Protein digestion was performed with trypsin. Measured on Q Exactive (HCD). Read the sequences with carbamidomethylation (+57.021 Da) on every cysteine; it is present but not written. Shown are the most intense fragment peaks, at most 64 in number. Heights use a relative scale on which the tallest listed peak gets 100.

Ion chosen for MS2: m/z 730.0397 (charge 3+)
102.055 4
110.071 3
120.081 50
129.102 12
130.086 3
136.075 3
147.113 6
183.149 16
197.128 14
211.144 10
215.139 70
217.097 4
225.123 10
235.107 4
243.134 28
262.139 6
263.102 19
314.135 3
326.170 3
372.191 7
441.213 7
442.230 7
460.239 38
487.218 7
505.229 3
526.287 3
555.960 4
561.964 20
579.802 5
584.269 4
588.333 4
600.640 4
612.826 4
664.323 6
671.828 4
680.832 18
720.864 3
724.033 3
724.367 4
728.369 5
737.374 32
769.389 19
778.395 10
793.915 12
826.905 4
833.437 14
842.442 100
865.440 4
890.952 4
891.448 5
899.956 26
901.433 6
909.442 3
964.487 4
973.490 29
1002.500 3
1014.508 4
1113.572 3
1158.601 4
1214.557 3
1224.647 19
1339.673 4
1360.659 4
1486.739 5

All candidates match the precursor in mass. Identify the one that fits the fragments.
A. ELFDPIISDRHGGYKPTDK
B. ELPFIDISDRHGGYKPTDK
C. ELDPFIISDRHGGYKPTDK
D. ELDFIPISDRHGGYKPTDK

Choice A, ELFDPIISDRHGGYKPTDK.

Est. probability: 0.99
Assigned peaks: y1 = 147.113, y2 = 262.139, y4 = 460.239, y5 = 588.333, y8 = 865.440, y9 = 1002.500, y10 = 1158.601, y10++ = 579.802, y12 = 1360.659, y12++ = 680.832, y13++ = 737.374, y14++ = 793.915, y15++ = 842.442, y16++ = 899.956, y17++ = 973.490, b2 = 243.134, b4 = 505.229, y1-H2O = 129.102, y1-NH3 = 130.086, y4-H2O = 442.230, y12-H2O++ = 671.828, y13-H2O++ = 728.369, y15-H2O++ = 833.437, y16-H2O++ = 890.952, y16-NH3++ = 891.448, y17-H2O++ = 964.487, b2-H2O = 225.123, b3-H2O = 372.191, b4-H2O = 487.218, b5-H2O = 584.269, a1 = 102.055, a2 = 215.139, parent-H2O+++ = 724.033, parent-NH3+++ = 724.367, internal PI-CO = 183.149, internal PI = 211.144, internal FD-CO = 235.107, internal FD = 263.102, internal PTD = 314.135, internal DPI = 326.170, internal PIISD = 526.287, H immonium = 110.071, F immonium = 120.081, Y immonium = 136.075